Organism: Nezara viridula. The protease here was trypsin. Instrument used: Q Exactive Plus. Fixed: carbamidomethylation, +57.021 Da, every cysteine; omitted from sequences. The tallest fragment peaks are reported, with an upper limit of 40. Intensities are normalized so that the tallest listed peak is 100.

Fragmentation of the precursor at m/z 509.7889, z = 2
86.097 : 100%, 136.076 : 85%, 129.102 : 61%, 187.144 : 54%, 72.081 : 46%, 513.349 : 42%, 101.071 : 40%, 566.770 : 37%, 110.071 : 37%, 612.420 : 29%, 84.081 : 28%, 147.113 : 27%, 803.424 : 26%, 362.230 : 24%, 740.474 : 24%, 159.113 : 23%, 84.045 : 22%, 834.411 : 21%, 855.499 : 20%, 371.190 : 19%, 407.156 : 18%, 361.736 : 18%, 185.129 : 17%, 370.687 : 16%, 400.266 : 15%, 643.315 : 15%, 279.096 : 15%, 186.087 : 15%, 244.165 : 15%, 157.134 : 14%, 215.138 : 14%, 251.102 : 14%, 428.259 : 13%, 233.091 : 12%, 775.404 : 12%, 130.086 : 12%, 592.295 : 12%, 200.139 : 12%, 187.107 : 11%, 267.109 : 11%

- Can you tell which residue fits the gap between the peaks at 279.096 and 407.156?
  Gap: 128.060 | Match: glutamine (Q) | Residue mass: 128.059

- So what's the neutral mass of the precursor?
  The calculation (m/z − 1.00728) × 2 returns 1017.563 Da.

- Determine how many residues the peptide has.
  It contains 8 residues.

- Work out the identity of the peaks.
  {"imm V": 72.081, "imm Q-NH3": 84.045, "imm K-NH3": 84.081, "imm L/I": 86.097, "imm Q": 101.071, "y1-H2O": 129.102, "y1-NH3": 130.086, "imm Y": 136.076, "y1": 147.113, "y2": 244.165, "a2": 251.102, "b2": 279.096, "y6-NH3²⁺": 362.230, "y3": 400.266, "b3": 407.156, "y7²⁺": 428.259, "y4": 513.349, "y5": 612.420, "y6": 740.474, "b6": 775.404, "y7": 855.499}

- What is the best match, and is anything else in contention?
  YDQVLRPK
Conf.: 0.99

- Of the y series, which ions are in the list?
  y1, y2, y3, y4, y5, y6 and y7.

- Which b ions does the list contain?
  b2, b3 and b6.